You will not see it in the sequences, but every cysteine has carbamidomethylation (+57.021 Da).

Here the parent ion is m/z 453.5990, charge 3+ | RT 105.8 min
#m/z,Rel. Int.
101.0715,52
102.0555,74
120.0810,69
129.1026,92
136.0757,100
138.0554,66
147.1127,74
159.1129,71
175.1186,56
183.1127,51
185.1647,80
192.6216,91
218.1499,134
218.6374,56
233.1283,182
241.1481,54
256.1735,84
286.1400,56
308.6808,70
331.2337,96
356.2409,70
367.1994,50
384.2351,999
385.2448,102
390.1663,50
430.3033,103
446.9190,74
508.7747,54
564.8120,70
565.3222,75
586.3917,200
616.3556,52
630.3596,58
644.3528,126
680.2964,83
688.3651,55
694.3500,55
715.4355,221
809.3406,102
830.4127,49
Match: RVQPYEGVVIAK
Conf.: 99%
Other possibilities: none close
Monoisotopic mass: 1357.7718 Da | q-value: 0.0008 | Neutral mass: 1357.775 Da | Order not shown by the fragments: R1-V2
Identified fragments: y1 = 147.1127, y2 = 218.1499, y3 = 331.2337, y4 = 430.3033, y6 = 586.3917, y7 = 715.4355, b2 = 256.1735, b3 = 384.2351, b3²⁺ = 192.6216, b4²⁺ = 241.1481, b5 = 644.3528, b7 = 830.4127, y1-H2O = 129.1026, b2-NH3²⁺ = 120.0810, a3 = 356.2409, a5 = 616.3556, internal EGV = 286.1400, internal PYE = 390.1663, imm(Q) = 101.0715, imm(E) = 102.0555, imm(Y) = 136.0757

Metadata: Proteolysis was carried out with trypsin. MS2 spectra: HCD, acquired on Q Exactive.